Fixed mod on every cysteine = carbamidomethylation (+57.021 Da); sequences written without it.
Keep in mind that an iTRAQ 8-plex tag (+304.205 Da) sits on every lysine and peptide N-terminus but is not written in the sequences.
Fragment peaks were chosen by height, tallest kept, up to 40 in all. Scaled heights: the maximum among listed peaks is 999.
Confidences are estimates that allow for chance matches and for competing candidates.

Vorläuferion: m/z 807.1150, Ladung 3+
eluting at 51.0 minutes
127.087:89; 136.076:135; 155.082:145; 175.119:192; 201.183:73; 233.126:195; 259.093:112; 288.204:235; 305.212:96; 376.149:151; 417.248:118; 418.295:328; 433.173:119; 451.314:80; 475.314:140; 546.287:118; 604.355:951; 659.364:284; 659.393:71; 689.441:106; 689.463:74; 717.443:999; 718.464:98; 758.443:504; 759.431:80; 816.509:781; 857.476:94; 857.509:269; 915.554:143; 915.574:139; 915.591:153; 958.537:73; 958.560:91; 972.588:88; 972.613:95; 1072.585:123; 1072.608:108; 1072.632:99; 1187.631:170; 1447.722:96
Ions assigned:
175.119	y1 +R
288.204	y2 +L
417.248	y3 +E
546.287	y4 +E
659.364	y5 +L
758.443	y6 +V
857.509	y7 +V
958.560	y8 +T
1072.608	y9 +N
1187.631	y10 +D
1447.722	y12 +PY
418.295	b1 +L
475.314	b2 +G
604.355	b3 +E
717.443	b4 +L
816.509	b5 +V
915.574	b6 +V
972.613	b7 +G
127.087	internal GP-CO
155.082	internal GP
259.093	internal EE
376.149	internal PYD
433.173	internal GPYD
136.076	immonium Y
305.212	cleaved tag
Candidate: LGELVVGPYDNTVVLEELR (high)
Chemical formula: C102[13C]7H179N26[15N]O34
Protein match: Collagen type XII alpha 1 chain (COL12A1, A0ABI7XGY5)
Residues: 1130-1148
Order not fixed by the main ion series: P8-Y9

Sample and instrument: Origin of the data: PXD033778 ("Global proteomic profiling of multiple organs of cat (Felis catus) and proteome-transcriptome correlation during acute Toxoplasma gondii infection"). Sample: Felis catus. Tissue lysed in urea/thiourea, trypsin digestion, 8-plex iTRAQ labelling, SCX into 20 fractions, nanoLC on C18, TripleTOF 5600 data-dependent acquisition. Sample details: time: 7 days post-infection. The protease used was trypsin. Instrument = TripleTOF 5600.